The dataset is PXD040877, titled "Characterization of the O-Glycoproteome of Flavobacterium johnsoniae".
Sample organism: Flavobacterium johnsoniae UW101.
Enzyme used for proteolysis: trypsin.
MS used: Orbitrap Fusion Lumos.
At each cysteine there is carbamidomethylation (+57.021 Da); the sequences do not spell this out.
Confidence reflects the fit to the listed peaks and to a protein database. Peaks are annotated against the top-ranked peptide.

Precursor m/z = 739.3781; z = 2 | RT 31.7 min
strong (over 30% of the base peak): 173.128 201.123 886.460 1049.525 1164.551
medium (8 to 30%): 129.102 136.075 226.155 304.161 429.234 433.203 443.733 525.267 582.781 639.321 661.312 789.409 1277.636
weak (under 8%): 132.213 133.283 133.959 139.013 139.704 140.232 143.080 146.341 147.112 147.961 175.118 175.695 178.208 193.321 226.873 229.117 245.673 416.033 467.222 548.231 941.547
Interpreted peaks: 175.118: y1 +R, 304.161: y2 +E, 433.203: y3 +E, 548.231: y4 +D, 661.312: y5 +I, 789.409: y6 +K, 886.460: y7 +P, 443.733: y7++, 1049.525: y8 +Y, 525.267: y8++, 1164.551: y9 +D, 582.781: y9++, 1277.636: y10 +I, 639.321: y10++, 201.123: b2 +TV, 429.234: b4 +ID, 173.128: a2, 226.155: internal PK, 229.117: internal ID, 136.075: imm Y
Call: TVIDYPKIDEER
Certainty: 0.99
Mods: none
Calculated mass: 1476.7460 Da
Bonds covered: 10 of 11
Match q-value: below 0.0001
Protein's organism: Flavobacterium johnsoniae
Measured neutral mass: 1476.742 Da
Stretches of unproven order: T1-V2